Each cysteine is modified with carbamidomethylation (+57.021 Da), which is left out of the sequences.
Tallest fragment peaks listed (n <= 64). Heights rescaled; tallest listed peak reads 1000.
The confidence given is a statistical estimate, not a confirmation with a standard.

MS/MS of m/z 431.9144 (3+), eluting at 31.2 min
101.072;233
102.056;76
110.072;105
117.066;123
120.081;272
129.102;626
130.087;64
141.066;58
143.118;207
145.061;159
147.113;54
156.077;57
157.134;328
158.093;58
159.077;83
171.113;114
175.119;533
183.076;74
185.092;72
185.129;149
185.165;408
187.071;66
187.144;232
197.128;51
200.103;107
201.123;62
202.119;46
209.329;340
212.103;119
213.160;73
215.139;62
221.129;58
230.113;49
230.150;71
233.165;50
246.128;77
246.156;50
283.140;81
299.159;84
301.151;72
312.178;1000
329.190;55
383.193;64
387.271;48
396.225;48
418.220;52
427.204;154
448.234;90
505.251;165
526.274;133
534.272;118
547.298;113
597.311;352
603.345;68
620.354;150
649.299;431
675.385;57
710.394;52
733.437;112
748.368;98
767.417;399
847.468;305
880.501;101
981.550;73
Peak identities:
  175.12 y1
  312.18 y2
  427.20 y3
  526.27 y4
  597.31 y5
  299.16 y5(2+)
  710.39 y6
  767.42 y7
  880.50 y8
  981.55 y9
  185.13 b2
  158.09 y1-NH3
  396.23 b4-H2O
  157.13 a2
  283.14 internal AQT-H2O
  301.15 internal AQT
  101.07 Imm-Q
  110.07 Imm-H
Proposed peptides:
* LAQTIGIAVDHR (confidence 99%)
Calculated monoisotopic mass: 1292.7201 Da
Bond coverage: 10 of 11
Protein's organism: Macrostomum lignano

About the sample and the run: Material from Macrostomum lignano was analysed. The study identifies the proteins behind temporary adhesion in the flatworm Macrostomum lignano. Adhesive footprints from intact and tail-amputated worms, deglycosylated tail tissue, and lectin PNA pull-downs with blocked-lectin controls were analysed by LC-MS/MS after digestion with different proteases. Experimental condition: strain: DV1; material: tail tissue; extract: deglycosylated. Peptides were generated by digestion with trypsin. The instrument was Q Exactive, and the fragmentation method was HCD.